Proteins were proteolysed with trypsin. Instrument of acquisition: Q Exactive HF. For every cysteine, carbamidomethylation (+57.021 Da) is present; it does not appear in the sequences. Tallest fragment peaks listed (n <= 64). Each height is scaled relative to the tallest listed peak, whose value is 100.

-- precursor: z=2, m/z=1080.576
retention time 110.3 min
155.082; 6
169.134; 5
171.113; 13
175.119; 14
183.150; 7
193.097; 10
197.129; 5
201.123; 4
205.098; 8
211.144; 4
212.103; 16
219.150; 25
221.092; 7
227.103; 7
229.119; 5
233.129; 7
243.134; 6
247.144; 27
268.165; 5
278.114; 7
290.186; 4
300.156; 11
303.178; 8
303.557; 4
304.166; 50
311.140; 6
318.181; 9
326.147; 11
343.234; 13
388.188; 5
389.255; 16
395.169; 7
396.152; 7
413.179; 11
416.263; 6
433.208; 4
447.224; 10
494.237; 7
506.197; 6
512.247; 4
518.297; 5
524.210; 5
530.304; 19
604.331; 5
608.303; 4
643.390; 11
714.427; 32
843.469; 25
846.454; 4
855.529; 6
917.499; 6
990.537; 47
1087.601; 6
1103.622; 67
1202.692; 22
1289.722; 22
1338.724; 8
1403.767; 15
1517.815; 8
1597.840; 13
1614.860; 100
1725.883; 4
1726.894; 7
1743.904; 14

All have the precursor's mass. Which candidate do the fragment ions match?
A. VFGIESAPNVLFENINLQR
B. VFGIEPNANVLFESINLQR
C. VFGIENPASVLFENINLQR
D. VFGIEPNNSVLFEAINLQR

Option D.

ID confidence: 0.99
Peak assignments: int(GI) at 171.113, y1 at 175.119, int(FG) at 205.098, int(PN) at 212.103, a2 at 219.150, int(EP) at 227.103, int(IE) at 243.134, b2 at 247.144, int(GIE) at 300.156, y2 at 303.178, b3 at 304.166, int(FGI) at 318.181, int(PNN) at 326.147, int(PNNS) at 413.179, y3 at 416.263, int(FGIE) at 447.224, int(PNNSV) at 512.247, y4 at 530.304, y5 at 643.390, y6 at 714.427, y7 at 843.469, y8 at 990.537, y9 at 1103.622, y10 at 1202.692, y11 at 1289.722, y12 at 1403.767, y13 at 1517.815, y14-NH3 at 1597.840, y14 at 1614.860, y15-H2O at 1725.883, b16-H2O at 1726.894, y15 at 1743.904